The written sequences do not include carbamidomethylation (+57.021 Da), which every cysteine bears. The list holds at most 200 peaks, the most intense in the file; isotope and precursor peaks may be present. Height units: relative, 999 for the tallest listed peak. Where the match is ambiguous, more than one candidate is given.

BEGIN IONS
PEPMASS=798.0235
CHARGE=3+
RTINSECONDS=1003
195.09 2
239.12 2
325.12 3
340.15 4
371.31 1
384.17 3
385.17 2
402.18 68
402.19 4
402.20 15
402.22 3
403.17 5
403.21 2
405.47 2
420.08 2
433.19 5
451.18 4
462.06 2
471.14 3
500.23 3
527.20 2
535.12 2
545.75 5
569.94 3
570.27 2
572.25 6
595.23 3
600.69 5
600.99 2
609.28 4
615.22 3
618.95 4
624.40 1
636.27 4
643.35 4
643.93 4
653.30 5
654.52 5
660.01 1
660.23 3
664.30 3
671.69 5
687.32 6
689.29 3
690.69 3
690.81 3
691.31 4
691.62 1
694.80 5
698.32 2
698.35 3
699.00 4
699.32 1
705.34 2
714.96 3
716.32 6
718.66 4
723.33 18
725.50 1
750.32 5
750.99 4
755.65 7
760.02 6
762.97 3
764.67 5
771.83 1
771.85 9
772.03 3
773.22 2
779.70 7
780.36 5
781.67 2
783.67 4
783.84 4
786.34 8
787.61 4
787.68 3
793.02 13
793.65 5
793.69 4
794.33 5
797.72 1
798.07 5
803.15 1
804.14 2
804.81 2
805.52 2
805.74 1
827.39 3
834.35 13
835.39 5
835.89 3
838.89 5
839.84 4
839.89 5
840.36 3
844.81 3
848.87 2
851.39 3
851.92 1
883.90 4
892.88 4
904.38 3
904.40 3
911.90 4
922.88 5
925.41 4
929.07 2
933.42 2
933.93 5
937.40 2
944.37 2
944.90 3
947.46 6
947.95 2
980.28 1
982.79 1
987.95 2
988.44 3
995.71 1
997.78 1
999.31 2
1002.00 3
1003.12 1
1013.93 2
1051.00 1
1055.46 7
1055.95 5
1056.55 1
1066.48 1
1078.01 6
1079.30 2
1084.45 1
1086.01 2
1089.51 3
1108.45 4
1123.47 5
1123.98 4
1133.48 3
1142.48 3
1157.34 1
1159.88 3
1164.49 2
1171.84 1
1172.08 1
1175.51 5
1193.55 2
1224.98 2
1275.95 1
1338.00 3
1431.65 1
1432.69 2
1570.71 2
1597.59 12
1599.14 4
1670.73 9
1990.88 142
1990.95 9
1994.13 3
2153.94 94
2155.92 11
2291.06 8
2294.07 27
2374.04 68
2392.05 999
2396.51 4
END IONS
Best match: THYPAQQGEYQTHQPVY[+79.9663]HK, 60%
Neutral mass: 2391.049 Da
Assigned peaks: 527.20 = y(3), 723.33 = y(5), 851.39 = y(6), 1089.51 = y(8), 609.28 = y(9) 2+, 690.81 = y(10) 2+, 783.84 = y(12) 2+, 911.90 = y(14) 2+, 1990.88 = y(16), 664.30 = y(16) 3+, 2153.94 = y(17), 718.66 = y(17) 3+, 239.12 = b(2), 402.18 = b(3), 698.32 = b(6), 1175.51 = b(10), 883.90 = b(15) 2+, 933.42 = b(16) 2+, 1123.47 = b(18) 2+, 834.35 = y(6)-NH3, 384.17 = b(3)-H2O, 2392.05 = precursor, 691.31 = y(10) 2+ iso1, 933.93 = b(16) 2+ iso1, 1123.98 = b(18) 2+ iso1

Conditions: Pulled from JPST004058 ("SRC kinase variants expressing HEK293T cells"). The specimen is from Homo sapiens. Sample details: strain: HEK293T; material: cell lysate; extract: TiO2 phosphopeptide enrichment. The proteins had been digested by trypsin.